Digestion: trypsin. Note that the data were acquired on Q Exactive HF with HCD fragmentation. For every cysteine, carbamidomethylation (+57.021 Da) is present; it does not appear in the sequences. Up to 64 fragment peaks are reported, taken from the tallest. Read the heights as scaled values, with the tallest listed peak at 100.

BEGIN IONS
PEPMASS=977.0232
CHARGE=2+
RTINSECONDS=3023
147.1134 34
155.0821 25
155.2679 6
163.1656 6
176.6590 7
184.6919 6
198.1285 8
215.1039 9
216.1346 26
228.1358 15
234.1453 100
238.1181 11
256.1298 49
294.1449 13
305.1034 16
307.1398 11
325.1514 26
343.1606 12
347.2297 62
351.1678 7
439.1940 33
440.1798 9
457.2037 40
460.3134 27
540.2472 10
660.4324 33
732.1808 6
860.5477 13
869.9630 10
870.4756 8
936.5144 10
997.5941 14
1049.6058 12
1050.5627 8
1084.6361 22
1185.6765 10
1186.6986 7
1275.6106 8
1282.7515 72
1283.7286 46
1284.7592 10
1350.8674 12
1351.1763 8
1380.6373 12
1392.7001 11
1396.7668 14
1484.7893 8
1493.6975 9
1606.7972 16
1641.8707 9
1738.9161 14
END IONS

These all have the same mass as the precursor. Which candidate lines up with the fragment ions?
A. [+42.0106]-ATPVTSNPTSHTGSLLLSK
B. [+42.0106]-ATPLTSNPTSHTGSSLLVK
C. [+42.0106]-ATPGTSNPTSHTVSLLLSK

[+42.0106]-ATPGTSNPTSHTVSLLLSK, candidate C.

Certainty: 0.99
Fragment ions:
147.1134: y1+
155.0821: PG internal
215.1039: b2+
216.1346: y2-H2O+
234.1453: y2+
238.1181: TPG-H2O internal
256.1298: TPG internal
294.1449: b3-H2O+
343.1606: PGTS internal
347.2297: y3+
351.1678: b4-H2O+
457.2037: PGTSN internal
460.3134: y4+
660.4324: y6+
860.5477: y8+
869.9630: y17++
997.5941: y9+
1084.6361: y10+
1185.6765: y11+
1275.6106: b13-H2O+
1282.7515: y12+
1380.6373: b14+
1396.7668: y13+
1493.6975: b15+
1606.7972: b16+
1641.8707: y16+
1738.9161: y17+